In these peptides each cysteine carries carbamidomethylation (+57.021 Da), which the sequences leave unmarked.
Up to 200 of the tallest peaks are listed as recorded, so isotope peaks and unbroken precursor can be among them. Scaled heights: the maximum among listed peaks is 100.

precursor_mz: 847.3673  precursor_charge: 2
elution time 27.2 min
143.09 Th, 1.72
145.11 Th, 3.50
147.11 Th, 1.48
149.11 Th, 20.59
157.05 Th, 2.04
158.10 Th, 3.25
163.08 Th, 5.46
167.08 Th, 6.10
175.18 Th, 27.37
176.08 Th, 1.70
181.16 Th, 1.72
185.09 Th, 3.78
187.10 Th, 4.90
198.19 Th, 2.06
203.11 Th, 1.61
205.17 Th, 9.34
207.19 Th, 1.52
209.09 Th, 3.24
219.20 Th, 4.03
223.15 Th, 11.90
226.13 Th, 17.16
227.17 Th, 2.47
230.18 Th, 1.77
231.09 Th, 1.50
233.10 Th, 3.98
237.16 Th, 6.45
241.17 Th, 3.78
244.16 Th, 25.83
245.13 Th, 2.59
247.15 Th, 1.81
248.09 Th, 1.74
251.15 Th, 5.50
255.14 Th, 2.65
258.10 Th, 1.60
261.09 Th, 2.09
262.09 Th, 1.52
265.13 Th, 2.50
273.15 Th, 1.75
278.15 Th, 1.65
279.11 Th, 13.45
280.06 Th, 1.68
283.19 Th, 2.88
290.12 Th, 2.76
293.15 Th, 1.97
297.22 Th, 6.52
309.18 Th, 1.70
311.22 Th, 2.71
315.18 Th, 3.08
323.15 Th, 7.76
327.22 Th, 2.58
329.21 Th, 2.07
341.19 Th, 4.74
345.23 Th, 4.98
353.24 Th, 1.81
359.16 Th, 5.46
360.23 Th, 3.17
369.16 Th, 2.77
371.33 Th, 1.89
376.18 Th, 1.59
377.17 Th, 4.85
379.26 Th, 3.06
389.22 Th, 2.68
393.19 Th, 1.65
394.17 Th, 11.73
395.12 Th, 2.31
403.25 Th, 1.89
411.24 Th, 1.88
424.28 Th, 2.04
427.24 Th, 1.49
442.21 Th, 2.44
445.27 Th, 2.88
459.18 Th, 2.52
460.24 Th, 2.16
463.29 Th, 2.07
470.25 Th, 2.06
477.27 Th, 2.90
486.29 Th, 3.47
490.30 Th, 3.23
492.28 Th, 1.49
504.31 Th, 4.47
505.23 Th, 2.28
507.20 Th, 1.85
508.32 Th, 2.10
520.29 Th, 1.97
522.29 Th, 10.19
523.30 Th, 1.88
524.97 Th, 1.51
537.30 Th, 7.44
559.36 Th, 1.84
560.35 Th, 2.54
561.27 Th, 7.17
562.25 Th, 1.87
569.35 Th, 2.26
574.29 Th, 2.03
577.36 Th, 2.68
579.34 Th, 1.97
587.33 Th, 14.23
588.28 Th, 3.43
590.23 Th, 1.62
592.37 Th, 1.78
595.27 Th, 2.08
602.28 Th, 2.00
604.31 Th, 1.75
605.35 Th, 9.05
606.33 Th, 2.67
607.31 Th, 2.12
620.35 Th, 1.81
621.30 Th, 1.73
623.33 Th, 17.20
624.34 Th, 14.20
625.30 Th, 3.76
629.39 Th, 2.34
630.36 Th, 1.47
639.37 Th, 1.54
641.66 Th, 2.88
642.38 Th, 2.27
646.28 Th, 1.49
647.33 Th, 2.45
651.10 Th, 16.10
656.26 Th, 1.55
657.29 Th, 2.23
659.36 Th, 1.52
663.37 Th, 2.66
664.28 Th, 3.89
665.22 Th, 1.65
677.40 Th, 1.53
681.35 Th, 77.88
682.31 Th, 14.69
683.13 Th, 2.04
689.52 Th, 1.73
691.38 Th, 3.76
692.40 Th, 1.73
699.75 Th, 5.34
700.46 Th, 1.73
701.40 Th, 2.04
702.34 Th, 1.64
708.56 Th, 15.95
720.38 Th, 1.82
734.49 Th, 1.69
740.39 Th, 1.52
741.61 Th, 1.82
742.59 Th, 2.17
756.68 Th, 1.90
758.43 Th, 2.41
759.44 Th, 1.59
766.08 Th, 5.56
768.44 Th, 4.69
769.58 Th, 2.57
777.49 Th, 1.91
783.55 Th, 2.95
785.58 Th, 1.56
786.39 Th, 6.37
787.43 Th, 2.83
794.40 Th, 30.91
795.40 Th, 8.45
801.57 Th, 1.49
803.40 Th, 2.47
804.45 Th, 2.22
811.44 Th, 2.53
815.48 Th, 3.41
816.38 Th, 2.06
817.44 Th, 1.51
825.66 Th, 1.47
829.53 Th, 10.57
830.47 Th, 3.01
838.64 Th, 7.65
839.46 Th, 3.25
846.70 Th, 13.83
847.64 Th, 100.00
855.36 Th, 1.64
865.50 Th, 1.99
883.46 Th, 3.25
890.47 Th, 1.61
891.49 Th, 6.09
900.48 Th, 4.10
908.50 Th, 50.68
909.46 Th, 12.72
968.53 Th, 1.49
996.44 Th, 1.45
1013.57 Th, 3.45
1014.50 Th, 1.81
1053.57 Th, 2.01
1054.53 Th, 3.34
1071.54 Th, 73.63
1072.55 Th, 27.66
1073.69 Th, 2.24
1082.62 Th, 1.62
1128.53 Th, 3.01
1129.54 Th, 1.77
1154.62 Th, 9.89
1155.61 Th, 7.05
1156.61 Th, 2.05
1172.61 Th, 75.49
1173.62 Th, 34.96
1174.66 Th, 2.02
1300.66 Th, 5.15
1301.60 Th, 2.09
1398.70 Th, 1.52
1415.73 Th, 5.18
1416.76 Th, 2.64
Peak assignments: 175.18 y1, 290.12 y2, 537.30 y4, 624.34 y5, 681.35 y6, 794.40 y7, 908.50 y8, 1071.54 y9, 1172.61 y10, 651.10 y11²⁺, 1415.73 y12, 708.56 y12²⁺, 279.11 b2, 394.17 b3, 522.29 b4, 623.33 b5, 786.39 b6, 900.48 b7, 1013.57 b8, 273.15 y2-NH3, 520.29 y4-NH3, 664.28 y6-NH3, 890.47 y8-H2O, 1054.53 y9-NH3, 1154.62 y10-H2O, 376.18 b3-H2O, 504.31 b4-H2O, 605.35 b5-H2O, 768.44 b6-H2O, 883.46 b7-NH3, 251.15 a2, 758.43 a6, 838.64 parent-H2O²⁺, 395.12 b3 13C, 523.30 b4 13C, 625.30 y5 13C, 665.22 y6-NH3 13C, 682.31 y6 13C, 769.58 b6-H2O 13C, 787.43 b6 13C, 795.40 y7 13C, 909.46 y8 13C, 1014.50 b8 13C, 1072.55 y9 13C, 1173.62 y10 13C, 1416.76 y12 13C
Peptide: YDDKTYNIGSCSDR
Certainty: 0.99
Runners-up: none
Molecular formula: C69H104N20O28S
Calculated monoisotopic mass: 1692.7050 Da
Precursor mass error: +8.9 ppm
Intensity explained: 52%
Bonds covered: 11 of 13
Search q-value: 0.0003
Residues the ladder does not order: Y1-D2, C11-S12

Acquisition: The sample analysed here came from Trypanosoma brucei. The sample: strain: procyclic form 29-13; material: mitochondrial extract; extract: streptavidin pulldown of biotinylated proteins; genotype: RESC6-TurboID, RESC14 RNAi. Protease for the digest: trypsin. MS/MS on Orbitrap Fusion Lumos, fragmentation by HCD. Expect fragment mass errors of up to 0.5 m/z.